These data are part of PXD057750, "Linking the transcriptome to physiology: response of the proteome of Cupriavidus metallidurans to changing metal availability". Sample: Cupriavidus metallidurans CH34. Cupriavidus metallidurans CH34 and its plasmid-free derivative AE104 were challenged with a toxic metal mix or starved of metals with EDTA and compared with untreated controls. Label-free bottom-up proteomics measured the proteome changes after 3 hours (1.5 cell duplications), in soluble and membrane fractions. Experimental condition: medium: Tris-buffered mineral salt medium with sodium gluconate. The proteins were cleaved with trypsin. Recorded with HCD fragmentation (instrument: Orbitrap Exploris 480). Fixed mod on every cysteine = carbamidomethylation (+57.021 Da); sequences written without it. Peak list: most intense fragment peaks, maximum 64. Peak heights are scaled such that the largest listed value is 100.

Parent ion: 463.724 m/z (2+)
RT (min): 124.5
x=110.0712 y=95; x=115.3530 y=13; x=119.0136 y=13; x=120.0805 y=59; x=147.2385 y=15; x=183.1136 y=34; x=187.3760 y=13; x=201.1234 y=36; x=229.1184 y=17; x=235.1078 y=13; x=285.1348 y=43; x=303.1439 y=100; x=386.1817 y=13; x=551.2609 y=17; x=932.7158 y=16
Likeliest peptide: LDFTFHF
Match confidence: probable
Modifications: none
Formula: C47H59N9O11
Intensity explained: 77%
Backbone bonds with an ion: 3 of 6
Protein: Ornithine carbamoyltransferase (argF, Q1LJA1)
Organism: Cupriavidus metallidurans
Measured neutral mass: 925.433 Da
Cleavage: one end was not made by the enzyme
Fragment matches: y2 at 303.1439, y4 at 551.2609, b2 at 229.1184, y2-H2O at 285.1348, a2 at 201.1234, internal TFH at 386.1817, imm. H at 110.0712, imm. F at 120.0805